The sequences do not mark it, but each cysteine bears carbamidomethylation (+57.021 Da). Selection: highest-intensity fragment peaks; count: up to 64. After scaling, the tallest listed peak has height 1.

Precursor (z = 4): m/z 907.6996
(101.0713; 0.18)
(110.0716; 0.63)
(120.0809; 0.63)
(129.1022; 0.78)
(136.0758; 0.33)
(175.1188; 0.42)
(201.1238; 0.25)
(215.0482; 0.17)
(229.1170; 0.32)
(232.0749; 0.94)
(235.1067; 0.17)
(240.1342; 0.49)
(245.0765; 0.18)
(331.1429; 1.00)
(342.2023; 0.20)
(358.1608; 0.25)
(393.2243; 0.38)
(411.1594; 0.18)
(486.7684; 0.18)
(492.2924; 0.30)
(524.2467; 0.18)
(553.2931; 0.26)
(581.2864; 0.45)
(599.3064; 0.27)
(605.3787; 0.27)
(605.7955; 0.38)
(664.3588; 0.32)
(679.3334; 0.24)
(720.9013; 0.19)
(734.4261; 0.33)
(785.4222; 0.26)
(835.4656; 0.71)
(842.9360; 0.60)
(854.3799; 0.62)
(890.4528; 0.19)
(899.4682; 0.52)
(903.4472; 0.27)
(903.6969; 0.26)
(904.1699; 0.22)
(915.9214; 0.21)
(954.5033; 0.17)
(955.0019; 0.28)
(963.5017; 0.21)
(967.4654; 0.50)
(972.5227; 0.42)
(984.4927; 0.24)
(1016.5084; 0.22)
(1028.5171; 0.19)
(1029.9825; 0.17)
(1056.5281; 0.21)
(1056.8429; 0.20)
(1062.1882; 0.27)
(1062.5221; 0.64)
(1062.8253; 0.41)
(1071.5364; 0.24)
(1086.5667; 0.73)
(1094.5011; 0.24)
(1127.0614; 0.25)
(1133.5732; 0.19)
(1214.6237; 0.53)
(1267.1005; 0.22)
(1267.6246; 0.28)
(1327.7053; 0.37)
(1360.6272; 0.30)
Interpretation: ACVIHGTDLKDFT(+27.99)SEQIDEILQNHTEIVFAR
Match probability: 65%
Alternatives: ACVIHGTDLKDFTS(+27.99)EQIDEILQNHTEIVFAR (25%)
Same sequence; the site is what is uncertain.
Protein match: Sodium/potassium-transporting ATPase subunit alpha-3 (Atp1a3, Q6PIC6); Position in protein: 652-682; Precursor neutral mass: 3626.769 Da
Fragment annotation, assuming the first: 331.14 is b3, 232.07 is b2, 1086.57 is y9, 835.47 is y7, 1062.52 is y27+++ 13C, 110.07 is immonium H, 120.08 is immonium F, 854.38 is b8, 842.94 is y14++, 1214.62 is y10, 899.47 is y15++, 967.47 is b9, 581.29 is b5, 175.12 is y1, 972.52 is y8, 605.80 is b11++, 393.22 is y3, 1327.71 is y11, 734.43 is y6, 229.12 is DL internal, 664.36 is y11++, 492.29 is y4, 955.00 is y16-NH3++, 1062.19 is y27+++, 605.38 is y5, 599.31 is y10-NH3++, 903.45 is precursor-NH3++++, 903.70 is precursor-NH3++++ 13C, 785.42 is y13++, 553.29 is a5, 358.16 is IDE internal, 1127.06 is y19-H2O++, 201.12 is DL-CO internal, 679.33 is b12++, 1094.50 is b19++, 1071.54 is y18++, 1016.51 is y26+++, 1267.10 is y21++, 963.50 is y16++, 915.92 is b16++, 342.20 is EIV internal, 720.90 is y12++, 245.08 is DE internal, 101.07 is immonium Q, 411.16 is HGTD internal, 486.77 is y8++, 1029.98 is b18++, 954.50 is y8-H2O

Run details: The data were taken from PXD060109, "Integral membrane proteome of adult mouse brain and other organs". The biological material was derived from Mus musculus. The sample: genotype: wild type; material: forebrain; extract: integral membrane fraction (carbonate-extracted); time: adult. Proteolysis: trypsin.